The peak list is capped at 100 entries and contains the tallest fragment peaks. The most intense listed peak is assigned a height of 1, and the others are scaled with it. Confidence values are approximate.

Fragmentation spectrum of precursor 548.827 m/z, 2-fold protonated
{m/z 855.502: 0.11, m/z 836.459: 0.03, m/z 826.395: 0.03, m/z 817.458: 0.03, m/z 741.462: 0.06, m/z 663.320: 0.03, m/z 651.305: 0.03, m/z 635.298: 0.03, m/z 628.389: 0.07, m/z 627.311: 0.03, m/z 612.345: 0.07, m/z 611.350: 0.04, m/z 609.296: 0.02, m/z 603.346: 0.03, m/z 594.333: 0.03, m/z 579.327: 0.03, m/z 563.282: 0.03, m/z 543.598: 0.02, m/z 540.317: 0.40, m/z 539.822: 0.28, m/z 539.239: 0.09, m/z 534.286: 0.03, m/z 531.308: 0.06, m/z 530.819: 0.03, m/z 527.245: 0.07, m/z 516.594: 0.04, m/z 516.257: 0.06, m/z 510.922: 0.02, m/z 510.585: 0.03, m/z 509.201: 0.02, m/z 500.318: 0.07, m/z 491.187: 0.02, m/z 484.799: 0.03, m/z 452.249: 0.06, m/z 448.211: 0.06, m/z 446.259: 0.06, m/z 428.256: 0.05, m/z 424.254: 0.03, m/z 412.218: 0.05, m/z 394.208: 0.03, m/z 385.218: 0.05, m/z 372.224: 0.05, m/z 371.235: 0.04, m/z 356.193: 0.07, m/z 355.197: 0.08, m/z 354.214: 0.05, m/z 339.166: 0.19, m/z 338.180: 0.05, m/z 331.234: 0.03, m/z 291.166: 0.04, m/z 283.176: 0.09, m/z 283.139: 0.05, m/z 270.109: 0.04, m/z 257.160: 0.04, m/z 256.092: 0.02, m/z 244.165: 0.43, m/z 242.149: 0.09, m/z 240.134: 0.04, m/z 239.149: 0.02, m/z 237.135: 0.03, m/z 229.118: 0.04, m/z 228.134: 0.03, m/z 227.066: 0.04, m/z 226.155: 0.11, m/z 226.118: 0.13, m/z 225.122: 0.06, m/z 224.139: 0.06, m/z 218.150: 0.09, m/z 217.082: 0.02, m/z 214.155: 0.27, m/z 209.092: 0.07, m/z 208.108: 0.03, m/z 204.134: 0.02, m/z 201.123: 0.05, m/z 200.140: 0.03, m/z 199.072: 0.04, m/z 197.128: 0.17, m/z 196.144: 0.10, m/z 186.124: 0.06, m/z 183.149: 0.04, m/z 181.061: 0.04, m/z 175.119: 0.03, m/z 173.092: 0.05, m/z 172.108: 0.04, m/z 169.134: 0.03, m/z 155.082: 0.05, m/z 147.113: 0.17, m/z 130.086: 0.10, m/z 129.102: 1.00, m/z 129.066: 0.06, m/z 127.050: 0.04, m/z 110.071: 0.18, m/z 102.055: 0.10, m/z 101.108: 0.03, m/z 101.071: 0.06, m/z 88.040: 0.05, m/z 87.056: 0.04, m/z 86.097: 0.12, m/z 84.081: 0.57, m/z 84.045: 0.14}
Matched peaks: 147.113 y(1) +K, 244.165 y(2) +P, 372.224 y(3) +Q, 500.318 y(4) +K, 741.462 y(6) +LQ, 371.235 y(6)^2+, 855.502 y(7) +N, 428.256 y(7)^2+, 484.799 y(8)^2+ +I, 242.149 b(2) +QI, 356.193 b(3) +N, 129.102 y(1)-H2O, 130.086 y(1)-NH3, 226.155 y(2)-H2O, 355.197 y(3)-NH3, 611.350 y(5)-NH3, 224.139 b(2)-H2O, 225.122 b(2)-NH3, 338.180 b(3)-H2O, 339.166 b(3)-NH3, 452.249 b(4)-NH3, 579.327 b(5)-H2O, 354.214 b(6)-H2O^2+, 836.459 b(7)-NH3, 101.071 a(1), 214.155 a(2), 539.822 precursor-H2O^2+, 540.317 precursor-NH3^2+, 385.218 internal-QKQ, 84.045 Q-NH3 immonium, 84.081 K-NH3 immonium, 86.097 L/I immonium, 87.056 N immonium, 101.108 K immonium
Candidates, best first:
#1 QINLQKQPK: very strong
Modified residues: none
Theoretical neutral mass: 1095.6400 Da
Intensity explained: 61%
Bond coverage: 7 of 8
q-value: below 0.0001
Organism: Mus musculus
Observed mass: 1095.639 Da
Residues the ladder does not order: L4-Q5

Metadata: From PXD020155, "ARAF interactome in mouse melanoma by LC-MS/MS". Source organism: Mus musculus. The peptides result from digestion with trypsin. Instrument: Q Exactive HF-X, HCD.